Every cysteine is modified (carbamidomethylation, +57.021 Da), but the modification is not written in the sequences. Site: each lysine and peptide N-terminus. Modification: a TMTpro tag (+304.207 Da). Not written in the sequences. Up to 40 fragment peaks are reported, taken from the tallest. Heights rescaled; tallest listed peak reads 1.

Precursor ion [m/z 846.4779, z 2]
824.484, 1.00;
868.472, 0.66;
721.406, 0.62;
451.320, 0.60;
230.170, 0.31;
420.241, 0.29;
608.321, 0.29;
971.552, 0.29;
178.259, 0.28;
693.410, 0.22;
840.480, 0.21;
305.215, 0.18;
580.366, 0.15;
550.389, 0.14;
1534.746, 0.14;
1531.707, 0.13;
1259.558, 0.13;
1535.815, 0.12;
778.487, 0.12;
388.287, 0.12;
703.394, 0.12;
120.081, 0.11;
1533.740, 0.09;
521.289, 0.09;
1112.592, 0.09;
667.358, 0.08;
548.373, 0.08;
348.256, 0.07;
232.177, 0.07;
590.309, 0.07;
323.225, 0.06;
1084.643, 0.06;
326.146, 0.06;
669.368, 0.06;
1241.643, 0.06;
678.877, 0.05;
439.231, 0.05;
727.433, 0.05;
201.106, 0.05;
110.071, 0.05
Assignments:
y1 451.320
y2 580.366
y3 727.433
y4 824.484
y5 971.552
y6 1084.643
b1 420.241
b2 521.289
b3 608.321
b4 721.406
b5 868.472
b7 1112.592
b8 1241.643
b3-H2O 590.309
b4-H2O 703.394
a4 693.410
a5 840.480
immonium F 120.081
intact tag 305.215
Best match: DTSLFPFEK 0.99
Calculated monoisotopic mass: 1690.9427 Da
Matched intensity: 70%
Bonds covered: 8 of 8
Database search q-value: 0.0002
Source protein: Large ribosomal subunit protein mL40 (Mrpl40, Q9Z2Q5)
Protein positions: 165-173
Organism: Mus musculus
Observed mass: 1690.941 Da

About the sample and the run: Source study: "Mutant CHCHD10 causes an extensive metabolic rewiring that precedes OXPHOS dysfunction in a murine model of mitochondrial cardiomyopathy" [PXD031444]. The material is from Mus musculus. Conditions of this sample: material: heart. For digestion, trypsin was used. Mass spectrometer: Orbitrap Fusion Lumos. Fragmentation method: HCD.